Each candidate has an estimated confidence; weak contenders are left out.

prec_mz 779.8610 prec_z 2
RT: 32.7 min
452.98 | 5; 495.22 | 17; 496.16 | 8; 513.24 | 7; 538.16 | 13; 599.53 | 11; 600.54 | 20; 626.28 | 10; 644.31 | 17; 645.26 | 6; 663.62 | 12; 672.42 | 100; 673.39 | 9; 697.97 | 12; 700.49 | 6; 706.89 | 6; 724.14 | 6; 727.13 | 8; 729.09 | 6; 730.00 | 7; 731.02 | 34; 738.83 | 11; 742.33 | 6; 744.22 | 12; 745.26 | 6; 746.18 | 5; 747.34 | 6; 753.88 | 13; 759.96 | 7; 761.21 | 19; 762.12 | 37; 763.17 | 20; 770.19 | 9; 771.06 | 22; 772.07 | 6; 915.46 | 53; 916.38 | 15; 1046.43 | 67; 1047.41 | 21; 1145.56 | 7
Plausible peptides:
1) TNPTVMPDESTNPR (90%)
Formula: C63H103N19O25S; Precursor error: -1.2 ppm; Share of listed intensity explained: 51%; Backbone bonds with an ion: 3 of 13; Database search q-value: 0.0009; Measured neutral mass: 1557.707 Da
Fragment matches: 915.46 y8 | 1046.43 y9 +M | 672.42 y12++ +PTV | 513.24 b5 | 644.31 b6 +M | 495.22 b5-H2O | 626.28 b6-H2O | 771.06 p-H2O++ | 645.26 b6 isotope | 916.38 y8 isotope | 1047.41 y9 isotope

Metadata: Digestion of the proteins employed trypsin. The technique used to fragment the peptides was CID. Low-resolution MS/MS; allow 0.5 m/z on fragment masses.